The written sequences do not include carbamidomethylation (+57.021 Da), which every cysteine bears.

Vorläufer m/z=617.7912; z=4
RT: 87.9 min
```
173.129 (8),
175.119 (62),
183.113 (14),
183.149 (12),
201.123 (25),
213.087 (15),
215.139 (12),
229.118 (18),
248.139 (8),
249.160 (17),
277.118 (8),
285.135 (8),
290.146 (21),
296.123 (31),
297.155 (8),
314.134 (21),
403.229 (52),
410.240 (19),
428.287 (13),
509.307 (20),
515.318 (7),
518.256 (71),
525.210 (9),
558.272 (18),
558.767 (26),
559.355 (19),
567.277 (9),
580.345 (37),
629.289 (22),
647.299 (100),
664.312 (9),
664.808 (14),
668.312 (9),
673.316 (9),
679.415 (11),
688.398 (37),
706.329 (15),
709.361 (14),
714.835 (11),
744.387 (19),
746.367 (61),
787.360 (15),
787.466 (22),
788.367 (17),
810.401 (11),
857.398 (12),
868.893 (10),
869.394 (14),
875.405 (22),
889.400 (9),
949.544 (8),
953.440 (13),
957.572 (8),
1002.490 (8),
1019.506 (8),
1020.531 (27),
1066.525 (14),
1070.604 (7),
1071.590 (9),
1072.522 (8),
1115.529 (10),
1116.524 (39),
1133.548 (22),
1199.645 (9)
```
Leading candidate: QFEHLNHLNPDTFEVEDLDR
Chance of being right: 99%
Close rivals: none
Theoretical neutral mass: 2467.1404 Da
Mass error: -1.9 ppm
Explained intensity: 62%
Bond coverage: 10 of 19
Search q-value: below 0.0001
Neutral mass: 2467.136 Da
Order not fixed by the main ion series: Q1-L8, P10-D11, T12-F13
Assigned peaks: y1 +R (175.119) | y2 +D (290.146) | y3 +L (403.229) | y4 +D (518.256) | y5 +E (647.299) | y6 +V (746.367) | y7 +E (875.405) | y11^2 (668.312) | b8 (1019.506) | b9 +N (1133.548) | b9^2 (567.277) | b11^2 +PD (673.316) | y5-H2O (629.289) | y7-H2O (857.398) | b4-NH3 (525.210) | b7-NH3 (889.400) | b9-H2O (1115.529) | b9-NH3 (1116.524) | b9-H2O^2 (558.272) | b9-NH3^2 (558.767) | b11-H2O^2 (664.312) | b11-NH3^2 (664.808) | b12-H2O^2 (714.835) | b13-H2O^2 (788.367) | a2 (248.139) | int. EV-CO (201.123) | int. PD (213.087) | int. EV (229.118) | int. FE (277.118) | int. PDT-H2O (296.123) | int. PDT (314.134)

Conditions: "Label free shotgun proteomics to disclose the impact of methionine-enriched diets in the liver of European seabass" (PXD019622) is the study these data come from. Sample organism: Dicentrarchus labrax. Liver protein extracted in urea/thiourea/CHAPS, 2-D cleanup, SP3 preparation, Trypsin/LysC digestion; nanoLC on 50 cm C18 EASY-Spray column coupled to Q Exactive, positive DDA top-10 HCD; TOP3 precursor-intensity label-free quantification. Conditions of this sample: material: liver; time: 85 days of feeding. Protease used: trypsin. Data acquired on Q Exactive.